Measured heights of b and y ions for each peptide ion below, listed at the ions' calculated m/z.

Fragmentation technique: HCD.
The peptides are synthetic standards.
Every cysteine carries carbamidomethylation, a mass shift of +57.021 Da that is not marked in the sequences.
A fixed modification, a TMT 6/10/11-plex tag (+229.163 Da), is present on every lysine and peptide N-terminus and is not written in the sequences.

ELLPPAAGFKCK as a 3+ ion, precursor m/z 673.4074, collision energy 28
<pre>
359.213 <0.270> (b1)
376.276 <0.080> (y1)
447.286 <0.040> (y3^2+)
472.297 <0.460> (b2)
520.820 <0.030> (y4^2+)
536.306 <0.080> (y2)
549.331 <0.080> (y5^2+)
584.849 <0.070> (y6^2+)
585.381 <0.660> (b3)
620.368 <0.040> (y7^2+)
668.894 <0.190> (y8^2+)
682.434 <0.030> (b4)
717.421 <1.000> (y9^2+)
741.958 <0.030> (b10^2+)
773.963 <0.100> (y10^2+)
821.973 <0.020> (b11^2+)
830.505 <0.050> (y11^2+)
850.524 <0.020> (b6)
893.564 <0.050> (y3)
921.561 <0.020> (b7)
978.582 <0.010> (b8)
1040.633 <0.020> (y4)
1097.654 <0.070> (y5)
1125.651 <0.010> (b9)
1168.691 <0.040> (y6)
1239.728 <0.030> (y7)
1336.781 <0.080> (y8)
1433.834 <0.100> (y9)
</pre>

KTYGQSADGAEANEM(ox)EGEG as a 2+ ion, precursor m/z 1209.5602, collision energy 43
<pre>
205.082 <0.026> (y2)
538.181 <0.026> (y5)
587.428 <0.705> (b1)
683.872 <1.000> (b9^2+)
688.476 <0.244> (b2)
719.391 <0.500> (b10^2+)
783.912 <0.628> (b11^2+)
819.430 <0.141> (b12^2+)
851.539 <0.192> (b3)
876.452 <0.128> (b13^2+)
908.561 <0.180> (b4)
940.973 <0.051> (b14^2+)
1036.619 <0.269> (b5)
1123.651 <0.128> (b6)
1194.688 <0.077> (b7)
1309.715 <0.256> (b8)
1366.737 <0.077> (b9)
1437.774 <0.051> (b10)
1566.816 <0.051> (b11)
</pre>

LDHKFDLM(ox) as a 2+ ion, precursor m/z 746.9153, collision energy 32
<pre>
166.053 <0.010> (y1)
343.254 <0.060> (b1)
458.281 <0.310> (b2)
476.803 <0.090> (b4^2+)
550.337 <0.070> (b5^2+)
595.340 <0.040> (b3)
607.850 <1.000> (b6^2+)
664.392 <0.190> (b7^2+)
898.491 <0.020> (y5)
1035.549 <0.070> (y6)
1150.576 <0.020> (y7)
</pre>

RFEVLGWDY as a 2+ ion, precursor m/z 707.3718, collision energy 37
<pre>
182.081 <0.150> (y1)
297.108 <0.170> (y2)
381.229 <0.100> (b4^2+)
386.271 <0.070> (b1)
437.771 <0.170> (b5^2+)
466.282 <0.330> (b6^2+)
483.187 <0.010> (y3)
533.340 <0.030> (b2)
559.321 <0.150> (b7^2+)
616.835 <1.000> (b8^2+)
653.293 <0.010> (y5)
662.382 <0.280> (b3)
761.451 <0.210> (b4)
874.535 <0.170> (b5)
931.556 <0.590> (b6)
1117.636 <0.060> (b7)
1232.662 <0.120> (b8)
</pre>

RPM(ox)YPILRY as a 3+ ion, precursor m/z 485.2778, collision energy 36
<pre>
182.081 <0.520> (y1)
193.639 <0.080> (b1^2+)
315.683 <0.020> (b3^2+)
331.205 <0.140> (y5^2+)
386.271 <0.050> (b1)
397.215 <0.090> (b4^2+)
445.741 <0.080> (b5^2+)
451.266 <0.160> (y3)
502.283 <0.260> (b6^2+)
558.826 <0.090> (b7^2+)
564.350 <0.240> (y4)
630.359 <0.020> (b3)
636.876 <0.060> (b8^2+)
661.403 <1.000> (y5)
824.466 <0.120> (y6)
1003.560 <0.020> (b6)
</pre>

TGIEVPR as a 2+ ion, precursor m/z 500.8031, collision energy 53
<pre>
175.119 <0.810> (y1)
272.172 <0.530> (y2)
331.218 <0.230> (b1)
371.240 <0.230> (y3)
388.239 <1.000> (b2)
501.323 <0.740> (b3)
613.367 <0.030> (y5)
630.366 <0.460> (b4)
670.388 <0.050> (y6)
</pre>

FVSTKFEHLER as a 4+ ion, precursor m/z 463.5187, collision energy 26
<pre>
175.119 <0.154> (y1)
277.656 <0.461> (y4^2+)
304.162 <0.154> (y2)
377.239 <0.077> (b1)
415.711 <0.077> (y6^2+)
417.246 <0.539> (y3)
476.307 <0.154> (b2)
478.943 <0.385> (b8^3+)
511.326 <1.000> (b5^2+)
554.305 <0.615> (y4)
559.652 <0.077> (b10^3+)
584.860 <0.461> (b6^2+)
594.340 <0.077> (y7^2+)
649.381 <0.923> (b7^2+)
683.347 <0.154> (y5)
688.380 <0.154> (y9^2+)
717.911 <0.077> (b8^2+)
830.416 <0.154> (y6)
</pre>

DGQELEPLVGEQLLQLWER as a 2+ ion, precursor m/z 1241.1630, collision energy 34
<pre>
175.119 <0.260> (y1)
304.162 <0.040> (y2)
345.197 <0.320> (b1)
402.219 <0.110> (b2)
490.241 <0.090> (y3)
530.277 <0.240> (b3)
603.325 <0.100> (y4)
659.320 <0.580> (b4)
731.383 <0.100> (y5)
772.404 <0.450> (b5)
844.468 <0.110> (y6)
901.446 <1.000> (b6)
957.552 <0.030> (y7)
998.499 <0.100> (b7)
1085.610 <0.120> (y8)
1111.583 <0.200> (b8)
1210.652 <0.210> (b9)
1271.674 <0.300> (y10)
1370.743 <0.080> (y11)
1580.880 <0.520> (y13)
1709.922 <0.100> (y14)
1823.006 <0.040> (y15)
</pre>

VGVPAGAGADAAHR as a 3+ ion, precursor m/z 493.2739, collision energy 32
<pre>
175.119 <0.070> (y1)
227.630 <0.030> (y4^2+)
285.143 <0.050> (y5^2+)
312.178 <0.060> (y2)
320.662 <0.070> (y6^2+)
329.239 <0.020> (b1)
349.172 <0.200> (y7^2+)
383.215 <0.100> (y3)
384.691 <0.120> (y8^2+)
386.260 <0.080> (b2)
413.202 <0.130> (y9^2+)
454.252 <0.210> (y4)
485.328 <1.000> (b3)
497.247 <0.140> (y11^2+)
569.279 <0.320> (y5)
640.316 <0.130> (y6)
653.418 <0.160> (b5)
697.338 <0.460> (y7)
710.440 <0.420> (b6)
768.375 <0.070> (y8)
781.477 <0.070> (b7)
825.396 <0.180> (y9)
838.498 <0.050> (b8)
896.433 <0.070> (y10)
</pre>

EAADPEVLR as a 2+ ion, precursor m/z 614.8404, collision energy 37
<pre>
175.119 <0.220> (y1)
288.203 <0.020> (y2)
359.213 <0.110> (b1)
387.271 <0.090> (y3)
430.250 <0.050> (b2)
501.287 <0.070> (b3)
516.314 <0.010> (y4)
613.367 <1.000> (y5)
616.314 <0.800> (b4)
713.367 <0.010> (b5)
799.431 <0.010> (y7)
842.409 <0.150> (b6)
870.468 <0.040> (y8)
941.478 <0.040> (b7)
1054.562 <0.040> (b8)
</pre>

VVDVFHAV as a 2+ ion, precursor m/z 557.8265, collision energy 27
<pre>
189.123 <0.030> (y2)
326.182 <0.170> (y3)
329.239 <0.020> (b1)
463.768 <1.000> (b6^2+)
473.251 <0.020> (y4)
499.287 <0.730> (b7^2+)
543.334 <0.180> (b3)
572.319 <0.060> (y5)
642.402 <0.140> (b4)
789.471 <0.520> (b5)
926.530 <0.020> (b6)
</pre>

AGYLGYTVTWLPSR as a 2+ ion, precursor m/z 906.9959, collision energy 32
<pre>
175.119 <0.500> (y1)
262.151 <0.030> (y2)
301.207 <0.430> (b1)
358.229 <0.470> (b2)
359.204 <0.520> (y3)
472.288 <0.180> (y4)
521.292 <1.000> (b3)
634.376 <0.360> (b4)
658.367 <0.130> (y5)
691.398 <0.370> (b5)
759.415 <0.130> (y6)
854.461 <0.290> (b6)
858.483 <0.100> (y7)
</pre>

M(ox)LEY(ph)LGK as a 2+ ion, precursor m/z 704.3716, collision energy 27
<pre>
376.276 <0.500> (y1)
377.206 <1.000> (b1)
433.297 <0.580> (y2)
490.290 <0.450> (b2)
516.272 <0.080> (y6^2+)
546.381 <0.340> (y3)
619.332 <0.440> (b3)
789.411 <0.460> (y4)
862.362 <0.100> (b4)
918.453 <0.240> (y5)
975.446 <0.100> (b5)
1031.538 <0.570> (y6)
</pre>

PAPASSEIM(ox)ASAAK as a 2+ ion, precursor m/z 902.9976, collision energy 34
<pre>
327.223 <0.030> (b1)
376.276 <0.350> (y1)
398.260 <1.000> (b2)
447.313 <0.230> (y2)
495.313 <0.030> (b3)
518.350 <0.160> (y3)
566.350 <0.120> (b4)
605.382 <0.180> (y4)
653.382 <0.080> (b5)
676.419 <0.150> (y5)
704.371 <0.020> (y12^2+)
740.414 <0.070> (b6)
823.455 <0.050> (y6)
869.457 <0.210> (b7)
936.539 <0.030> (y7)
982.541 <0.130> (b8)
1065.581 <0.060> (y8)
1129.576 <0.020> (b9)
1200.613 <0.010> (b10)
1239.645 <0.020> (y10)
1287.645 <0.010> (b11)
1358.682 <0.010> (b12)
1407.735 <0.070> (y12)
</pre>